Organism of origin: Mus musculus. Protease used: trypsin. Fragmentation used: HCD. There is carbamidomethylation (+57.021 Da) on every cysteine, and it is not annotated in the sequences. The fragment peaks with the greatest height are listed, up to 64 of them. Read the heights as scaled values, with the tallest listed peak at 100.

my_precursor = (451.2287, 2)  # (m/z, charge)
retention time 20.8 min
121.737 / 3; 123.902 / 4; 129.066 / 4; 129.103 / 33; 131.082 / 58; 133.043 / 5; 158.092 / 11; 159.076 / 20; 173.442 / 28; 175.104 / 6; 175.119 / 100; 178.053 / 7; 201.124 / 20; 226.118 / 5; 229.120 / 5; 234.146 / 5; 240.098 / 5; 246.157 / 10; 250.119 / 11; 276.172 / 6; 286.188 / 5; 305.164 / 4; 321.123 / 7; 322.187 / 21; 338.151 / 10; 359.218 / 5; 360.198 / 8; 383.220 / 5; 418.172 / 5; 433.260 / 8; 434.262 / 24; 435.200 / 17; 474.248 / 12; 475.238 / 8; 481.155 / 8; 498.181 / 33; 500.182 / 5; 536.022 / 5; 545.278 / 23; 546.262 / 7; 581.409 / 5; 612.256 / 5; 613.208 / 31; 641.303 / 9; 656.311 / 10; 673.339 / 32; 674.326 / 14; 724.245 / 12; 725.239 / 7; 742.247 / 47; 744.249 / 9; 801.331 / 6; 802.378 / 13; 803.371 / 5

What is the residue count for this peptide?
8 residues long.

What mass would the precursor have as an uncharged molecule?
Neutral mass: 900.443 Da; formula: (m/z − 1.00728) × 2.

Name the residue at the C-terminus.
Arginine, R.

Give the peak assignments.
[(175.119, "y_1 +R"), (246.157, "y_2 +A"), (360.198, "y_3 +N"), (474.248, "y_4 +N"), (545.278, "y_5 +A"), (673.339, "y_6 +Q"), (802.378, "y_7 +E"), (229.120, "b_2 +VE"), (656.311, "b_6"), (158.092, "y_1-NH3"), (201.124, "a_2")]

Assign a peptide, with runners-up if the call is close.
VEQANNAR
Estimated confidence: 99%
Also possible: nothing close

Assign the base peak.
What appears at m/z 175.119 is y_1, namely the last residue (R), charge 1+.

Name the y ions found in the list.
y1, y2, y3, y4, y5, y6 and y7.

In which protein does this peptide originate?
Unconventional myosin-VI (Myo6, Q64331), residues 413 to 420.

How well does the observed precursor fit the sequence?
The deviation from the calculated m/z of 451.2279 is +1.7 ppm.